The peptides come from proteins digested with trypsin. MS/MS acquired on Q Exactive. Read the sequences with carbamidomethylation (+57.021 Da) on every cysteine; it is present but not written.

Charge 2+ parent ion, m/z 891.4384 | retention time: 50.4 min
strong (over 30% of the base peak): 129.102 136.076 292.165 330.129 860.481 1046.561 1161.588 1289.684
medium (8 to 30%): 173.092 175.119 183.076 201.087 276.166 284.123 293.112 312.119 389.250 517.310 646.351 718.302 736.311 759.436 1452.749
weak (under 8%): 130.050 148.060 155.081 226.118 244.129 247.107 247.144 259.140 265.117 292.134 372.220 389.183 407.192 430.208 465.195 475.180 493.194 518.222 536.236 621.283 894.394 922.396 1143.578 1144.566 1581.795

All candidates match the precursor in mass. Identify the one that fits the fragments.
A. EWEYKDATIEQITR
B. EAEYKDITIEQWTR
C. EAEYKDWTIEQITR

Candidate C.

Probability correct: 99%
What each peak is: {"y1+": 175.119, "y2+": 276.166, "y3+": 389.250, "y4+": 517.310, "y5+": 646.351, "y6+": 759.436, "y7+": 860.481, "y8+": 1046.561, "y9+": 1161.588, "y10+": 1289.684, "y11+": 1452.749, "y12+": 1581.795, "b2+": 201.087, "b3+": 330.129, "b4+": 493.194, "b5+": 621.283, "b6+": 736.311, "b7+": 922.396, "y2-NH3+": 259.140, "y3-NH3+": 372.220, "y9-H2O+": 1143.578, "y9-NH3+": 1144.566, "b2-H2O+": 183.076, "b3-H2O+": 312.119, "b4-H2O+": 475.180, "b6-H2O+": 718.302, "a2+": 173.092, "a4+": 465.195, "a7+": 894.394, "int KD": 244.129, "int EY-CO": 265.117, "int YK": 292.165, "int EY": 293.112, "int YKD": 407.192, "int KDW": 430.208, "int EYKD": 536.236, "immonium Y": 136.076}